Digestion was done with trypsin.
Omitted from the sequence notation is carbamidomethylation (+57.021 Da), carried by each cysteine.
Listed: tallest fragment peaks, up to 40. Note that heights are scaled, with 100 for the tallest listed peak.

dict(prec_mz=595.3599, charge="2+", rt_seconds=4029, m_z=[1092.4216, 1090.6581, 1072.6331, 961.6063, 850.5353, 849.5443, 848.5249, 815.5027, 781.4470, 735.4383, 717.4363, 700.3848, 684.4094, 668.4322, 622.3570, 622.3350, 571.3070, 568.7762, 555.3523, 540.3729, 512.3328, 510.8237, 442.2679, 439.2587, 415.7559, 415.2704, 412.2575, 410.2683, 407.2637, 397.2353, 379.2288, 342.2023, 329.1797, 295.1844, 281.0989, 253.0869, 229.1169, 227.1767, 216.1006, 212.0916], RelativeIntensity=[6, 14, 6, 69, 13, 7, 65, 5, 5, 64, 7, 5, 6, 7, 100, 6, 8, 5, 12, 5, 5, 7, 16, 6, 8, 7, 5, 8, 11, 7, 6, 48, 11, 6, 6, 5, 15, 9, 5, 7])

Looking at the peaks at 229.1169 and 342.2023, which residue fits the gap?
The gap is 113.0854, which matches leucine or isoleucine (L/I), residue mass 113.0841.

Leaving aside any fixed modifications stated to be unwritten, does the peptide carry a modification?
No, there is none to report.

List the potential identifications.
VEILLTNLFK
Conf.: very strong, 99%
Could also be: -

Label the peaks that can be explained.
407.2637 is y3, 622.3570 is y5, 735.4383 is y6, 848.5249 is y7, 961.6063 is y8, 1090.6581 is y9, 229.1169 is b2, 342.2023 is b3, 717.4363 is y6-H2O, 415.7559 is y7-H2O 2+, 1072.6331 is y9-H2O, 227.1767 is int(IL), 329.1797 is int(LTN), 442.2679 is int(LLTN)